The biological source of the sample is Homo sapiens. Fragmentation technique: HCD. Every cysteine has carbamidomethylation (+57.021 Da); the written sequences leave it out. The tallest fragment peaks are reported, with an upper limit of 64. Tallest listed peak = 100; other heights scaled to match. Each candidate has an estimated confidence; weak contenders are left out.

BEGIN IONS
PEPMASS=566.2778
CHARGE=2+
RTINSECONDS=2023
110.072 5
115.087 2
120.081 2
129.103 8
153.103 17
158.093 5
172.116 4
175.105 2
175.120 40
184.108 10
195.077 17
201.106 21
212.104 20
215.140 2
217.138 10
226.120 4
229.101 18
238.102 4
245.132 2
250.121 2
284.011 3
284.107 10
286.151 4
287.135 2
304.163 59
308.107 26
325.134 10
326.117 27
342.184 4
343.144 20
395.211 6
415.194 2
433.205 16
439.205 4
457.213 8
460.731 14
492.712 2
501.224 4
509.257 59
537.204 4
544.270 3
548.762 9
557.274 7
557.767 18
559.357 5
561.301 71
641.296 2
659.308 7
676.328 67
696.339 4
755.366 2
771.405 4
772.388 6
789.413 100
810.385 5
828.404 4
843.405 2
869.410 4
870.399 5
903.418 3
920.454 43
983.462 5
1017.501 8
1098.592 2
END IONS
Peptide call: NPMLDKEER
Match confidence: 99%
Alternative assignments: none
Molecular formula: C46H78N14O17S
Mass error: +1.8 ppm
Matched intensity: 83%
Organism: Homo sapiens
Observed mass: 1130.541 Da
Peak assignments: [(789.413, "y6"), (561.301, "y4"), (676.328, "y5"), (509.257, "y8^2"), (304.163, "y2"), (920.454, "y7"), (175.120, "y1"), (326.117, "b3-NH3"), (201.106, "PM-CO internal"), (212.104, "b2"), (343.144, "b3"), (229.101, "PM internal"), (557.767, "precursor-NH3^2"), (195.077, "b2-NH3"), (433.205, "y3"), (460.731, "y7^2"), (217.138, "ML-CO internal"), (325.134, "b3-H2O"), (184.108, "a2"), (457.213, "PMLD internal"), (1017.501, "y8"), (659.308, "y5-NH3"), (557.274, "precursor-H2O^2"), (772.388, "y6-NH3"), (395.211, "y6^2"), (158.093, "y1-NH3"), (810.385, "b7-H2O"), (771.405, "y6-H2O"), (439.205, "b4-NH3"), (342.184, "PML internal"), (286.151, "y2-H2O"), (544.270, "y4-NH3"), (415.194, "y3-H2O"), (287.135, "y2-NH3"), (245.132, "ML internal")]